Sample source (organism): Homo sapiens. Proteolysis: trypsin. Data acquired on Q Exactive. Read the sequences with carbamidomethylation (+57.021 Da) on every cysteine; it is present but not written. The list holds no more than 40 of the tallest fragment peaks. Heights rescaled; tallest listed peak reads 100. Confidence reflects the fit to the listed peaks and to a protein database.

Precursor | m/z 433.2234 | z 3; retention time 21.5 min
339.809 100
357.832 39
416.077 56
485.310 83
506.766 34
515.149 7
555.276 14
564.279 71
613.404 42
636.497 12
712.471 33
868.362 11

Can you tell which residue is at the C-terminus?
Lysine (K).

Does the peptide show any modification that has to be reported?
Yes, namely phosphorylation on Y5.

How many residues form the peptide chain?
11 residues long.

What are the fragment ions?
485.310: y4+
613.404: y5+
712.471: y6+
506.766: y8++
564.279: y9++
555.276: y9-H2O++

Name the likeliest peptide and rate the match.
  AVDGY(+79.97)VKPQIK 99%

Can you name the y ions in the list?
y4, y5, y6, y8 and y9.

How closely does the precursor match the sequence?
m/z calculated: 433.2232. Resulting error: +0.4 ppm.